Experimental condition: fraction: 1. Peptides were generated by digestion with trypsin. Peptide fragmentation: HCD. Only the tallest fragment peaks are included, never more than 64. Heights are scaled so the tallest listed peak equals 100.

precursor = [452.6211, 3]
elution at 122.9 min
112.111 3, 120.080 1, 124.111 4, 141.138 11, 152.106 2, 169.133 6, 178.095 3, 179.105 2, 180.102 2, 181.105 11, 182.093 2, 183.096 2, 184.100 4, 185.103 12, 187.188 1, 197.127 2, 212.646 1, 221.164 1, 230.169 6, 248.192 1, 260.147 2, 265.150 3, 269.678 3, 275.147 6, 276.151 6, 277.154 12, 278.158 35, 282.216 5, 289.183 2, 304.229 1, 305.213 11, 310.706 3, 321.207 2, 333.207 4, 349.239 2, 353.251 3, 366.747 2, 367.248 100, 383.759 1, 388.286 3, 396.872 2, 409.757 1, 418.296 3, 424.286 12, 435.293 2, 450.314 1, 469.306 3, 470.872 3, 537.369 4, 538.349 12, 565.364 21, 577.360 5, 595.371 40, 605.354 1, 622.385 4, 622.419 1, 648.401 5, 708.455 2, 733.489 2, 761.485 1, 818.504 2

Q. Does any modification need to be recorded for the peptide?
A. Affirmative: a TMTpro tag on the N-terminus, dehydration on T3 and a TMTpro tag on K7.

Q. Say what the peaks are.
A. 120.080 [Imm-F] | 269.678 [y(2)++] | 289.183 [y(3)-H2O++] | 305.213 [whole tag] | 424.286 [a(1)] | 537.369 [a(2)] | 538.349 [y(2)] | 565.364 [b(2)] | 577.360 [y(3)-H2O] | 595.371 [y(3)] | 648.401 [b(3)] | 708.455 [y(4)] | 733.489 [a(4)] | 761.485 [b(4)] | 818.504 [b(5)]

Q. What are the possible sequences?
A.
- [TMTpro]-FLT[Dehydrated]LGSK[TMTpro] (probable)

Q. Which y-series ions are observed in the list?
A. y2, y3 and y4.

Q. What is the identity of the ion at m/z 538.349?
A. Peak m/z 538.349 -> y(2): the last 2 residues (SK), charge 1+.

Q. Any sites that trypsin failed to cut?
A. No missed sites.